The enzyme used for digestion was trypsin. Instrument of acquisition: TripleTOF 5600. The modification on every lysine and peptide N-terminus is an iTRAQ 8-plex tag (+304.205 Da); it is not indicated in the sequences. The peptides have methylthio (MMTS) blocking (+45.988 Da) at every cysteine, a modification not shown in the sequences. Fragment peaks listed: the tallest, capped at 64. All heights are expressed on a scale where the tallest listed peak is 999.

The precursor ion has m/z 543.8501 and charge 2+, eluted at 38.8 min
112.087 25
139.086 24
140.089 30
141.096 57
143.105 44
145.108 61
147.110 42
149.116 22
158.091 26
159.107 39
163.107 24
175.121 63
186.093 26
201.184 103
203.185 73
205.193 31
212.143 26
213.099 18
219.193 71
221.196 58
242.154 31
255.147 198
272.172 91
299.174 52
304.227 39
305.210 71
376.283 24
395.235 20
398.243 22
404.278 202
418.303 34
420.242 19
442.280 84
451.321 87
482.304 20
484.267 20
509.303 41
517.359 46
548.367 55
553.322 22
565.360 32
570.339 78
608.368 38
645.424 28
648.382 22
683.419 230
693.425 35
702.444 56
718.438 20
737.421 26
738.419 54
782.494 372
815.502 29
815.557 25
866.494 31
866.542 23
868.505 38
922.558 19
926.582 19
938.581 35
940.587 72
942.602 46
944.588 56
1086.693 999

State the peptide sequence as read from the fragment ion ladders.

The precursor, m/z 543.8501 with charge state 2+, has neutral mass 1085.686 Da.

y series read C-terminus first; origin at water plus a proton (19.018):
y1 175.121: +156.103 = R
y2 272.172: +97.051 = P
y4 442.280: +170.108 = a gap that fits A + V, or G + L/I (order open)
y5 570.339: +128.059 = Q
y6 683.419: +113.080 = L/I
Last y ion to MH+: 403.27 = V with the terminal +304.21

b series, N-terminal residue first, counted from a proton (1.007):
b1 404.278: +403.271 = V with the terminal +304.21
b2 517.359: +113.081 = L/I
b3 645.424: +128.065 = Q
b4 702.444: +57.020 = G
Spacing between the final b ion and MH+ minus water: 366.24 = residues not identified by this step

The complement of y 272.172 lies 113.08 from b 702.444: L/I

matched_peptide = VLQGLPR; calculated_mass = 1085.686 Da. Telling L from I takes more than these masses.

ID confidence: almost certain, 99%
Peak assignments: y1 (175.12); y2 (272.17); y4 (442.28); y5 (570.34); y6 (683.42); b1 (404.28); b2 (517.36); b3 (645.42); b4 (702.44); y1-NH3 (158.09); y2-NH3 (255.15); a1 (376.28); parent (1086.69); internal-LQG (299.17); Imm-R-NH3 (112.09); intact tag (305.21)